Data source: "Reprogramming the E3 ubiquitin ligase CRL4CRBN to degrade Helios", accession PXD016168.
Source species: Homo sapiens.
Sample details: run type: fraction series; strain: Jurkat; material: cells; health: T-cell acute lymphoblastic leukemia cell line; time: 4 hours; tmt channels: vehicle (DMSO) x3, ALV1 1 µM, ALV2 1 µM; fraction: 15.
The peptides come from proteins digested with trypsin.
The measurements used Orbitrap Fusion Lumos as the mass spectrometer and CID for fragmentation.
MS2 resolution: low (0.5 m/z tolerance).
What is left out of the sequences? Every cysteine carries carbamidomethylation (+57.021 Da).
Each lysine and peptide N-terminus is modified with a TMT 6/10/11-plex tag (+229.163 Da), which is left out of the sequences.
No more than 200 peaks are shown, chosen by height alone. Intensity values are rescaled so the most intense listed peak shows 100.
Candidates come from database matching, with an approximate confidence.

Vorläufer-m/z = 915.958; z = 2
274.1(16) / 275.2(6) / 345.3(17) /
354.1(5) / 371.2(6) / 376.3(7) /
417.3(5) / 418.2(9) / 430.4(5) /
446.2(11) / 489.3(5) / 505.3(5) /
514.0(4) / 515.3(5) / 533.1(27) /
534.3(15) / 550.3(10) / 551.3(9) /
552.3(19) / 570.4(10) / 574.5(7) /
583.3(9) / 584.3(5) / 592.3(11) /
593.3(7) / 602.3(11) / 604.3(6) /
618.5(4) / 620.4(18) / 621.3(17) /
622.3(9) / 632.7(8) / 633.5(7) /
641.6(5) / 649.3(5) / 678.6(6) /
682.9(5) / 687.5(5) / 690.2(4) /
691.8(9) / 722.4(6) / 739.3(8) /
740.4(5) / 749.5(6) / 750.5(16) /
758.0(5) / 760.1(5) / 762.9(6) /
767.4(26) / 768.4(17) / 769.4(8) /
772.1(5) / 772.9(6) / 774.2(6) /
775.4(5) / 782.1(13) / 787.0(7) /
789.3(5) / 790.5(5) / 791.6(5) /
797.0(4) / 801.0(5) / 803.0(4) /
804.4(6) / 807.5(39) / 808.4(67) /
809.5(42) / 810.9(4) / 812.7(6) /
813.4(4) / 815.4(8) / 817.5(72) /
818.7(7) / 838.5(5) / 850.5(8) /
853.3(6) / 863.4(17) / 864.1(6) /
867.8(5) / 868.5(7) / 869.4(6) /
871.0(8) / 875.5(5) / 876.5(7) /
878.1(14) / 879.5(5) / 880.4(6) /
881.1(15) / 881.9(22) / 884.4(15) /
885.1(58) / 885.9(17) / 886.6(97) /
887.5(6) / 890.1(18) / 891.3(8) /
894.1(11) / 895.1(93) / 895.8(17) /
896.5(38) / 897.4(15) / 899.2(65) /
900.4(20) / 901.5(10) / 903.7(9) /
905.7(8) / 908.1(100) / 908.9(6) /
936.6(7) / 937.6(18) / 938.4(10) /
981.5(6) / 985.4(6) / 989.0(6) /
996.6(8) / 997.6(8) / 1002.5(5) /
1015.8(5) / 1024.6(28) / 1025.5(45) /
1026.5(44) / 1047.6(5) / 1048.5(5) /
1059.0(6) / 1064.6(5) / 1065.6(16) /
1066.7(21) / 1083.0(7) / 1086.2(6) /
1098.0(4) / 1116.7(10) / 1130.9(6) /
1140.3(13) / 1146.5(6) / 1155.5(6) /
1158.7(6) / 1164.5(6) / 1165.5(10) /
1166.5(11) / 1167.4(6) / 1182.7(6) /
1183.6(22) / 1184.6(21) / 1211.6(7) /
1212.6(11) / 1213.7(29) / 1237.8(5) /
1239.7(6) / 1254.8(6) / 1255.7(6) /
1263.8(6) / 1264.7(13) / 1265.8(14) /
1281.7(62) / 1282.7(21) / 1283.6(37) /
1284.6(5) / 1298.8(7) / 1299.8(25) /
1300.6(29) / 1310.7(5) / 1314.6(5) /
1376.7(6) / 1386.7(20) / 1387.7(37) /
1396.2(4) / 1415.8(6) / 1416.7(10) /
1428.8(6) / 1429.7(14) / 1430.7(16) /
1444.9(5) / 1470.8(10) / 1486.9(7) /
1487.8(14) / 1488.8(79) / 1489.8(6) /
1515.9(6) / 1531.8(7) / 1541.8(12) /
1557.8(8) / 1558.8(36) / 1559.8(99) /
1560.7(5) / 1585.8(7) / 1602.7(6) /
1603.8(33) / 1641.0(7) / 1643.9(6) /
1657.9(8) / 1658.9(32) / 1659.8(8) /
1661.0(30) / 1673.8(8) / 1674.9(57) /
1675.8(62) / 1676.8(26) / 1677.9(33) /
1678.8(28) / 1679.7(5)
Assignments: 274.1 -> y2, 345.3 -> b1, 418.2 -> a2, 446.2 -> b2, 505.3 -> a3, 515.3 -> b3-H2O, 533.1 -> y9^2+ or b3, 550.3 -> y4, 592.3 -> a4, 602.3 -> b4-H2O, 620.4 -> b4, 649.3 -> y5, 749.5 -> b5-H2O, 750.5 -> y6, 767.4 -> b5, 768.4 -> b5 isotope, 790.5 -> y7-NH3, 807.5 -> y7, 936.6 -> y8, 1024.6 -> b7, 1047.6 -> y9-NH3, 1164.5 -> b9-H2O, 1165.5 -> b9-NH3, 1211.6 -> y10, 1264.7 -> b10-NH3, 1281.7 -> b10, 1282.7 -> b10 isotope, 1298.8 -> y11, 1428.8 -> b11, 1486.9 -> y13, 1557.8 -> b12
Peptide: DTSSFQEGTVFEVR [high, 90%]
Modifications: only the fixed ones; Molecular formula: C77[13C]4H124N19[15N]O28; Intensity explained: 15%; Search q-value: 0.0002; From protein: SH3 and PX domain-containing protein 2B (SH3PXD2B, A1X283); Position in protein: 866-879; Taxon: Homo sapiens; Precursor neutral mass: 1829.901 Da